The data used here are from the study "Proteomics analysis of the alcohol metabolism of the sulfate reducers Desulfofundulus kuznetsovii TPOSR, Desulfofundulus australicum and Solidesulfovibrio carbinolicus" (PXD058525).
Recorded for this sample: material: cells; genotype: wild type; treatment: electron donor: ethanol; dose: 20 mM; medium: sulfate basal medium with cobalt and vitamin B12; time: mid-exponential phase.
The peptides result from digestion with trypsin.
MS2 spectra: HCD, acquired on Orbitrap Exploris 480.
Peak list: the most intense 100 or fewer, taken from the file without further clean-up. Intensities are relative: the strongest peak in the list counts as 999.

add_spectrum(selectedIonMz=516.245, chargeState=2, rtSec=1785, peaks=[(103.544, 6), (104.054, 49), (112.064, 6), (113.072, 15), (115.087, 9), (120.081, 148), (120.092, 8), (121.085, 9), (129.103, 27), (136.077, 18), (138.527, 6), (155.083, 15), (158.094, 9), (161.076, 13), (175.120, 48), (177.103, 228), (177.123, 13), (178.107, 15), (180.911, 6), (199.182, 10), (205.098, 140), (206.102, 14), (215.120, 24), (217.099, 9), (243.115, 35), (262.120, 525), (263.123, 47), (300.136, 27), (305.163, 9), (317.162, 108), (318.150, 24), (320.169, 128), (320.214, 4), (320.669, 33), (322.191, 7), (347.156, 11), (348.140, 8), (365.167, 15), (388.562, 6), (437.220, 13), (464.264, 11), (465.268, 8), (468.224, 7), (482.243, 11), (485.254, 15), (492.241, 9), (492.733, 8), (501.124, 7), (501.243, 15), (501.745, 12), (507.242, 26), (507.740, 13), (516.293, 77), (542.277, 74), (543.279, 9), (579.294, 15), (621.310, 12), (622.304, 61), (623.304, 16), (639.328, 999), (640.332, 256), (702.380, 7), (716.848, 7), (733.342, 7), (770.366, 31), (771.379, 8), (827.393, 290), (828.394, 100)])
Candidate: GFGMPGYFR (confidence 99%)
Modified residues: none
Intensity explained: 84%
Backbone bonds with an ion: 7 of 8
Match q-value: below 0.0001
Protein: Aminotransferase (C3Y92_04630, A0A4P6HJ19)
Neutral mass: 1030.475 Da
Residues whose order the peaks leave open: G1-F2
Ion assignments: 104.05 -> M immonium; 120.08 -> F immonium; 121.09 -> F immonium M+1; 136.08 -> Y immonium; 155.08 -> internal PG; 158.09 -> y(1)-NH3+; 175.12 -> y(1)+; 177.10 -> a(2)+; 178.11 -> a(2)+ M+1; 205.10 -> b(2)+; 206.10 -> b(2)+ M+1; 262.12 -> b(3)+; 263.12 -> b(3)+ M+1; 305.16 -> y(2)-NH3+; 320.17 -> y(5)++; 320.67 -> y(5)++ M+1; 322.19 -> y(2)+; 468.22 -> y(3)-NH3+; 485.25 -> y(3)+; 507.24 -> prec-H2O++; 507.74 -> prec-H2O++ M+1; 542.28 -> y(4)+; 543.28 -> y(4)+ M+1; 622.30 -> y(5)-NH3+; 623.30 -> y(5)-NH3+ M+1; 639.33 -> y(5)+; 640.33 -> y(5)+ M+1; 770.37 -> y(6)+; 827.39 -> y(7)+; 828.39 -> y(7)+ M+1